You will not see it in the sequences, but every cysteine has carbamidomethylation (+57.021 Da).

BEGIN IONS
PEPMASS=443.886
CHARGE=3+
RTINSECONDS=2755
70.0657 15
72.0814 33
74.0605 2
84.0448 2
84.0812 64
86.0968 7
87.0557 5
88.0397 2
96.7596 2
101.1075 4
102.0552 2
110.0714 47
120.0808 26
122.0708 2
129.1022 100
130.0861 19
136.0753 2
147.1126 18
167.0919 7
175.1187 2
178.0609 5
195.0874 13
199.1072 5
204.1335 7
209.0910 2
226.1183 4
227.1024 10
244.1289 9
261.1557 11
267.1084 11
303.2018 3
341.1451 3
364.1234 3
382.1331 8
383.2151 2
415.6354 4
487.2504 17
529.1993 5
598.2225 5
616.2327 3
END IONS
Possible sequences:
- HEDFSVKPENK, confident
Calculated monoisotopic mass: 1328.6361 Da
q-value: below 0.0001
Protein: Uncharacterized protein (TRIADDRAFT_19124, B3RLQ9)
Measured neutral mass: 1328.636 Da
Identified fragments:
- Imm-P, 70.0657
- Imm-V, 72.0814
- y1++, 74.0605
- Imm-E-H2O, 84.0448
- Imm-K-NH3, 84.0812
- Imm-N, 87.0557
- Imm-D, 88.0397
- Imm-K, 101.1075
- Imm-E, 102.0552
- Imm-H, 110.0714
- Imm-F, 120.0808
- y1-H2O+, 129.1022
- y1-NH3+, 130.0861
- y1+, 147.1126
- PE-CO internal, 199.1072
- PE-H2O internal, 209.0910
- PE internal, 227.1024
- y4++, 244.1289
- y2+, 261.1557
- b2+, 267.1084
- PEN internal, 341.1451
- b3-H2O+, 364.1234
- b3+, 382.1331
- y4+, 487.2504
- b4+, 529.1993
- b5-H2O+, 598.2225
- b5+, 616.2327

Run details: Origin (species): Trichoplax sp. H2. Digestion: trypsin. The instrument was Q Exactive, and the fragmentation method was HCD.